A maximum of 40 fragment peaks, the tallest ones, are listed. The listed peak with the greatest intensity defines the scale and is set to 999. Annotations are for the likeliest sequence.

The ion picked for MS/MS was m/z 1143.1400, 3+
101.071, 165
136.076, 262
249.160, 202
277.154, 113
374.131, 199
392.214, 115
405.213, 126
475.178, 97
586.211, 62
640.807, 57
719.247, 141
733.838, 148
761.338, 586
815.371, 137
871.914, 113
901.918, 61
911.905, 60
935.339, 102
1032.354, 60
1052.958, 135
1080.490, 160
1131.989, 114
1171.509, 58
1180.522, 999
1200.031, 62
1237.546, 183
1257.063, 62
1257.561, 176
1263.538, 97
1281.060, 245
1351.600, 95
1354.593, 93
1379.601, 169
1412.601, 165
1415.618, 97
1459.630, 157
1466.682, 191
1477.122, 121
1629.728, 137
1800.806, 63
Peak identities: [(392.214, "y4"), (1080.490, "y10"), (640.807, "y12^2"), (1466.682, "y14"), (733.838, "y14^2"), (1629.728, "y15"), (815.371, "y15^2"), (871.914, "y16^2"), (1052.958, "y19^2"), (1131.989, "y21^2"), (1180.522, "y22^2"), (1237.546, "y23^2"), (1281.060, "y24^2"), (1354.593, "y25^2"), (374.131, "b4"), (475.178, "b5"), (719.247, "b7"), (1171.509, "y22-H2O^2"), (586.211, "b6-H2O"), (935.339, "b9-H2O"), (249.160, "internal IY-CO"), (277.154, "internal IY"), (136.076, "immonium Y")]
First choice: SGNDTEDFSNPSAC(cam)SDIYGESISSHFTESTGK isolated at M+1
Estimated confidence: 0.65
Alternative assignments: SGNDTEDFSN(deam)PSAC(cam)SDIYGESISSHFTESTGK (prob. 0.25)
Deamidation and a 13C precursor both add about 1 Da.
Protein's organism: Homo sapiens | Observed mass: 3426.398 Da (M+1 peak)

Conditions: The origin of the sample is Homo sapiens. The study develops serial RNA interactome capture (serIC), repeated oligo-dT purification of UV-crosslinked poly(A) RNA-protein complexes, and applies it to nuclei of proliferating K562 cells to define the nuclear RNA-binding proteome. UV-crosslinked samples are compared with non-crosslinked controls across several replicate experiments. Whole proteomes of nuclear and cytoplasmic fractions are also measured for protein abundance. Protease: trypsin. Fragmentation was done with HCD.